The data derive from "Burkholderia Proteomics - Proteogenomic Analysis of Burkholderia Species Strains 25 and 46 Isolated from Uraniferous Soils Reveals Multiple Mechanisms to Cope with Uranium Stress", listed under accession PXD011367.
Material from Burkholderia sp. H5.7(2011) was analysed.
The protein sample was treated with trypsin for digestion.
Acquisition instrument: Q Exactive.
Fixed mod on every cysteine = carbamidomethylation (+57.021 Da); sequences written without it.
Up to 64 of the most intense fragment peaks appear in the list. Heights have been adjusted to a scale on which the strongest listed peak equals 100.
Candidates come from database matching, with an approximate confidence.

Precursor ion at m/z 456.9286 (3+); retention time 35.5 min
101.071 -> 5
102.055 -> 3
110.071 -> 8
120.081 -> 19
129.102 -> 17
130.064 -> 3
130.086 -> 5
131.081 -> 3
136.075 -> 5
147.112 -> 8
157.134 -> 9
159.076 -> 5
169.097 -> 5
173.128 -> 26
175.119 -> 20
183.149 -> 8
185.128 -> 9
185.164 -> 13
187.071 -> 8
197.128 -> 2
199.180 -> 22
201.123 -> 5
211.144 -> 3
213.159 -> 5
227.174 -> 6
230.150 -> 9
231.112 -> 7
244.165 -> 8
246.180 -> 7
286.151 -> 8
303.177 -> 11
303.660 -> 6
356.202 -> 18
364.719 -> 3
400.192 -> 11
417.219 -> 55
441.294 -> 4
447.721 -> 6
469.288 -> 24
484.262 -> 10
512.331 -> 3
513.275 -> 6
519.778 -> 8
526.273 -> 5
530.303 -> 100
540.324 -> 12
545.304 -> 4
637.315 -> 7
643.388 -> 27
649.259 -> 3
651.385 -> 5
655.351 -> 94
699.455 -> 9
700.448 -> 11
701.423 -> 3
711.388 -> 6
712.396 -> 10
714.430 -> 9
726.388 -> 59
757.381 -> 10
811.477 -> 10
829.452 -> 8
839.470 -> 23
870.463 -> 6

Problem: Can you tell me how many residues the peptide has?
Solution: 12 residues long.

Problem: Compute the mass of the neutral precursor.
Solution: The expression (m/z − 1.00728) × 3 evaluates to 1367.764 Da.

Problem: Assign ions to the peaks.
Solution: [(101.07, "imm Q"), (157.13, "internal-AL-CO"), (159.08, "internal-AD-CO"), (175.12, "y1"), (185.13, "internal-AL"), (187.07, "internal-AD"), (199.18, "internal-LL-CO"), (227.17, "internal-LL"), (286.15, "y2-NH3"), (303.18, "y2"), (356.20, "b3"), (400.19, "y3-NH3"), (417.22, "y3"), (441.29, "a4"), (469.29, "b4"), (512.33, "a5"), (513.28, "y4-NH3"), (530.30, "y4"), (540.32, "b5"), (643.39, "y5"), (655.35, "b6"), (714.43, "y6"), (726.39, "b7"), (811.48, "a8"), (829.45, "y7"), (839.47, "b8")]

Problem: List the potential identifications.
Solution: RQALADALLNQR (near certain)

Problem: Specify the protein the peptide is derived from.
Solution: Phenylalanine--tRNA ligase alpha subunit (pheS, A0AAQ0F9R2, Burkholderia cepacia), residues 77 to 88 (other genes whose proteins hold it: 1).

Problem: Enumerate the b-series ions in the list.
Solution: b3, b4, b5, b6, b7 and b8.

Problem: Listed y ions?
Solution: y1, y2, y3, y4, y5, y6 and y7.